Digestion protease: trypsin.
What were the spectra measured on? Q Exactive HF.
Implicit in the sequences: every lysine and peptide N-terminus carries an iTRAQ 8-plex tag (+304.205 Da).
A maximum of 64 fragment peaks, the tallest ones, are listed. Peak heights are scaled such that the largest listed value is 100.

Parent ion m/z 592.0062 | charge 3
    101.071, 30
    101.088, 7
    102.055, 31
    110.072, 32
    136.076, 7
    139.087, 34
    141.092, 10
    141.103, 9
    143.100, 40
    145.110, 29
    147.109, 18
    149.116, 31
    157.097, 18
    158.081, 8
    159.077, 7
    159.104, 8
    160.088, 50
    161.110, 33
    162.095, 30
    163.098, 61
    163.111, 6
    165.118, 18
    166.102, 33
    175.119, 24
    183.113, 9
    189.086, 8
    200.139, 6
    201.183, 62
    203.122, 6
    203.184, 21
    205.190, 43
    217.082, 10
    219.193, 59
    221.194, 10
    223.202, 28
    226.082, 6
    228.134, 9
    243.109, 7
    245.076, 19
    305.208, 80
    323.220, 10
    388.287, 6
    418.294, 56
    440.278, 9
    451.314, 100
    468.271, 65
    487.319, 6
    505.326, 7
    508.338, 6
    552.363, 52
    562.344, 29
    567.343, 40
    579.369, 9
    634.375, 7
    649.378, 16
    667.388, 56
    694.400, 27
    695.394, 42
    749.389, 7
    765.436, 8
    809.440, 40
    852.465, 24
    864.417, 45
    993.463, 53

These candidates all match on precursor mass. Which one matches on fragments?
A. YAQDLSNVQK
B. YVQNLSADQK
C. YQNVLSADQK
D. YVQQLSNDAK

Answer: B (YVQNLSADQK). Matches among the b and y ions: 3 for A, 9 for B, 7 for C and 4 for D.

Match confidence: 0.90
Peak assignments:
101.071  Q immonium
136.076  Y immonium
305.208  cleaved tag
440.278  a1
451.314  y1
468.271  b1
562.344  y2-NH3
567.343  b2
579.369  y2
694.400  y3
695.394  b3
765.436  y4
809.440  b4
852.465  y5